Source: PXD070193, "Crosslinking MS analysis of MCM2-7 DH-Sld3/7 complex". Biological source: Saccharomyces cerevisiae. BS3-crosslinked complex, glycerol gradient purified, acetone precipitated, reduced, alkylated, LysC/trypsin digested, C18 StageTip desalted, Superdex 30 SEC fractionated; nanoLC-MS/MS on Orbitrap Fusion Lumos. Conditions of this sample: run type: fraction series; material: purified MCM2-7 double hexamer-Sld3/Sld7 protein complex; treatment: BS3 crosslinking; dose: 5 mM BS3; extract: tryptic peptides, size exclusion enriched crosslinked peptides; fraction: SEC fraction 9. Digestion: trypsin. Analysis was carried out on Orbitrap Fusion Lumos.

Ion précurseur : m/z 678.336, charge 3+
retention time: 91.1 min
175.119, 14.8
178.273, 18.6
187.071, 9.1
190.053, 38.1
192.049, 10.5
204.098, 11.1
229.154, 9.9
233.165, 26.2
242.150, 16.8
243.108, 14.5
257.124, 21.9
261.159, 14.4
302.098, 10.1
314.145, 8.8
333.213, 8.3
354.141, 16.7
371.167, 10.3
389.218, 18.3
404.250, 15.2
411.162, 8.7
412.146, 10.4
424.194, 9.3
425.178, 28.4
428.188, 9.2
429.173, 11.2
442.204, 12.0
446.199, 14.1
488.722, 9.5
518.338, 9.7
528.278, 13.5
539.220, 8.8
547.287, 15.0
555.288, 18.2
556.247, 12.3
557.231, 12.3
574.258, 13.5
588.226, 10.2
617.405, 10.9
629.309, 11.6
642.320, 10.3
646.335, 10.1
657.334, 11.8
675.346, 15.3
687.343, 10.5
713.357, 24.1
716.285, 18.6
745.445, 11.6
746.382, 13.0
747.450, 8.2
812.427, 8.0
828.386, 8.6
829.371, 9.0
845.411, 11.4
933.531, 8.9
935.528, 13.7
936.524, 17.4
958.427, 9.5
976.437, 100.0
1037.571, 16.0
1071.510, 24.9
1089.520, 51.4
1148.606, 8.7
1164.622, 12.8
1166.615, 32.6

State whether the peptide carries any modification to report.
Modifications to report: none.

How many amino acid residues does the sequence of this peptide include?
19 residues long.

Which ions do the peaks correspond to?
204.098 [y(2)], 446.199 [y(4)], 574.258 [y(5)], 687.343 [y(6)], 845.411 [y(8)], 629.309 [y(18)³⁺], 261.159 [b(2)], 389.218 [b(3)], 547.287 [b(5)], 675.346 [b(6)], 746.382 [b(7)], 976.437 [b(9)], 1089.520 [b(10)], 187.071 [y(2)-NH3], 428.188 [y(4)-H2O], 429.173 [y(4)-NH3], 557.231 [y(5)-NH3], 828.386 [y(8)-NH3], 657.334 [b(6)-H2O], 958.427 [b(9)-H2O], 1071.510 [b(10)-H2O], 233.165 [a(2)], 302.098 [int. ADD], 314.145 [int. QNA], 371.167 [int. QQN], 442.204 [int. QQNA]

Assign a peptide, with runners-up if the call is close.
FLQGTQADDLVSAIQQNAN
Assignment confidence: 0.99
Next best: none in contention